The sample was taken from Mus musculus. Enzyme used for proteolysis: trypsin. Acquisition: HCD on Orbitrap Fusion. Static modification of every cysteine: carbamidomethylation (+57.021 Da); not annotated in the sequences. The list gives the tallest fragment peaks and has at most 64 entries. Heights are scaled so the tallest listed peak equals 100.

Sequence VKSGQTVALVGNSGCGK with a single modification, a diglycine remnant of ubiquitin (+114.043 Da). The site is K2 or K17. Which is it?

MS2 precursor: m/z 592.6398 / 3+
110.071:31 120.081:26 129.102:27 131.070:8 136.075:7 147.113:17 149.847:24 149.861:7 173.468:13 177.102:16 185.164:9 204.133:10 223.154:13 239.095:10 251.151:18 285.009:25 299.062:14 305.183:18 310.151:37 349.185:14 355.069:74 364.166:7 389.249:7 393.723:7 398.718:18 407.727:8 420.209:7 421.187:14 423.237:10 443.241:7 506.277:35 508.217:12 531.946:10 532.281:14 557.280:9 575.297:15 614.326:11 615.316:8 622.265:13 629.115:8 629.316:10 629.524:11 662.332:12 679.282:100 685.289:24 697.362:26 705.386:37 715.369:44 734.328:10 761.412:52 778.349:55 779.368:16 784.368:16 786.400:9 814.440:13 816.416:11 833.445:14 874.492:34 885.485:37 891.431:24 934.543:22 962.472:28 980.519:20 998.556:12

The position is K2, as in VK[GG]SGQTVALVGNSGCGK. The signal assigned to y7 at 679.282, b6 at 715.369 and y8 at 778.349 is compatible with K2 and not with K17.

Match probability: 0.99
Marked peaks:
147.113	y1
204.133	y2
364.166	y3
421.187	y4
508.217	y5
622.265	y6
679.282	y7
778.349	y8
891.431	y9
962.472	y10
614.326	b5
715.369	b6
814.440	b7
407.727	b7^2
885.485	b8
443.241	b8^2
998.556	b9
129.102	y1-H2O
697.362	b6-H2O
349.185	b6-H2O^2
398.718	b7-H2O^2
Probable co-eluting peptide: TAHIVLEDGTK/2 at m/z 592.32, with y3 305.183, b3 310.151, y4 420.209, b4 423.237, y6 662.332, y8 874.492